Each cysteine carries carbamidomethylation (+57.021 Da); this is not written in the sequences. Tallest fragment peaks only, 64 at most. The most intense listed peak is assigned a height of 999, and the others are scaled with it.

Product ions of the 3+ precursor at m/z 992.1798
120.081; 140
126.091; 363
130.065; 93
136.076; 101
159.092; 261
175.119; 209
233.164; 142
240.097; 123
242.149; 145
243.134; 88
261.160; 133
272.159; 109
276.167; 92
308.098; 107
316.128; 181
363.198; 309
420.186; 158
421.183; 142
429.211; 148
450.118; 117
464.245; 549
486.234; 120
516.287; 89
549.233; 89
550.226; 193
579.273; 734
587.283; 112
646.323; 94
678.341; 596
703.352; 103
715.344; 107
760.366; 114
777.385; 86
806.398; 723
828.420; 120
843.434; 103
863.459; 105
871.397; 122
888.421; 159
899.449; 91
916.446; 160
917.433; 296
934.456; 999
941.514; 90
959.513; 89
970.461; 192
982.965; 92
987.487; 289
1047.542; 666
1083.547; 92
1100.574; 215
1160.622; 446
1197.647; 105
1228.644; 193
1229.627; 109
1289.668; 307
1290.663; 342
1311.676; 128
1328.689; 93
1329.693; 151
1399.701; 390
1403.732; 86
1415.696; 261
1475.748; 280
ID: FLEQQNQVLQTK(+42.01)WELLQQVDTSTR (confidence 99%)
PTMs: acetylation on K12
Intensity explained: 77%
Cleavages seen: 19 of 23
Protein: Keratin, type II cytoskeletal 1 (KRT1, P04264)
Protein positions: 200-223
Organism: Homo sapiens
Precursor neutral mass: 2973.518 Da
Residues the ladder does not order: F1-L2, E3-Q5, T11-K12
Ions assigned:
120.081; 140 (immonium F)
126.091; 363 (immonium K(ac)-NH3)
130.065; 93 (n/a)
136.076; 101 (n/a)
159.092; 261 (immonium W)
175.119; 209 (y1)
233.164; 142 (a2)
240.097; 123 (n/a)
242.149; 145 (LQ internal)
243.134; 88 (LE internal)
261.160; 133 (b2)
272.159; 109 (TK(+42.01) internal)
276.167; 92 (y2)
308.098; 107 (n/a)
316.128; 181 (WE internal)
363.198; 309 (y3)
420.186; 158 (n/a)
421.183; 142 (n/a)
429.211; 148 (WEL internal)
450.118; 117 (n/a)
464.245; 549 (y4)
486.234; 120 (K(+42.01)WE internal)
516.287; 89 (n/a)
549.233; 89 (n/a)
550.226; 193 (n/a)
579.273; 734 (y5)
587.283; 112 (TK(+42.01)WE internal)
646.323; 94 (b5)
678.341; 596 (y6)
703.352; 103 (n/a)
715.344; 107 (n/a)
760.366; 114 (b6)
777.385; 86 (n/a)
806.398; 723 (y7)
828.420; 120 (n/a)
843.434; 103 (b13²⁺)
863.459; 105 (n/a)
871.397; 122 (b7-NH3)
888.421; 159 (b7)
899.449; 91 (b14-NH3²⁺)
916.446; 160 (y8-H2O)
917.433; 296 (y8-NH3)
934.456; 999 (y8)
941.514; 90 (n/a)
959.513; 89 (n/a)
970.461; 192 (b8-NH3)
982.965; 92 (n/a)
987.487; 289 (b8)
1047.542; 666 (y9)
1083.547; 92 (b9-NH3)
1100.574; 215 (b9)
1160.622; 446 (y10)
1197.647; 105 (n/a)
1228.644; 193 (b10)
1229.627; 109 (n/a)
1289.668; 307 (y11)
1290.663; 342 (y11 13C)
1311.676; 128 (b11-H2O)
1328.689; 93 (n/a)
1329.693; 151 (n/a)
1399.701; 390 (n/a)
1403.732; 86 (n/a)
1415.696; 261 (n/a)
1475.748; 280 (y12)

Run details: In terms of species, the sample is from Homo sapiens. Digestion protease: trypsin. Precursors were fragmented using HCD.